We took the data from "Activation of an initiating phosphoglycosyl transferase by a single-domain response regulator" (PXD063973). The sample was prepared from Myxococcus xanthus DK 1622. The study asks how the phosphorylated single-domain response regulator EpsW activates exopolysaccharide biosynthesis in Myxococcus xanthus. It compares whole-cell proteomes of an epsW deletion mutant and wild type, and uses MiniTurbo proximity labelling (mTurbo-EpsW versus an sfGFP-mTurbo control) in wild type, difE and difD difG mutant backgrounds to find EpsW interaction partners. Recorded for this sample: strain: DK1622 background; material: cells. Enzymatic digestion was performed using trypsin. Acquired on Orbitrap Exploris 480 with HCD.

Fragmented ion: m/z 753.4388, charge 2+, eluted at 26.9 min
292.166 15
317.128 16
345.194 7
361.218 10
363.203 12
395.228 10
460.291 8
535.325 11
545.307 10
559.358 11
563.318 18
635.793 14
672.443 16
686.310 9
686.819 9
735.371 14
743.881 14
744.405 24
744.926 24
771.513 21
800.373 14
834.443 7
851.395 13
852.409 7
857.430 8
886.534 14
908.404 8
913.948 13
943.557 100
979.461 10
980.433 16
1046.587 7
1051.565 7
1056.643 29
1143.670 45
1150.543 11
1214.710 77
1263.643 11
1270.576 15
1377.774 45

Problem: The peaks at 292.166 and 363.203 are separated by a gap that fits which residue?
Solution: The two peaks differ by 71.037; this matches alanine (A), residue mass 71.037.

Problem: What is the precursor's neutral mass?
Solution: By the relation M = (m/z − 1.00728) × 2, M is 1504.863 Da.

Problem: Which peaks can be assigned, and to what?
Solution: 292.166 b2, 345.194 b3-H2O, 361.218 y3, 363.203 b3, 460.291 y4, 535.325 a5, 545.307 b5-H2O, 559.358 y5, 563.318 b5, 672.443 y6, 735.371 b7, 744.926 p-NH3^2, 771.513 y7, 834.443 b8, 886.534 y8, 943.557 y9, 1046.587 b10, 1056.643 y10, 1143.670 y11, 1214.710 y12, 1377.774 y13

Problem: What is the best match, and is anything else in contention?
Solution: KYASIGDVIVVSVR
Match probability: 99%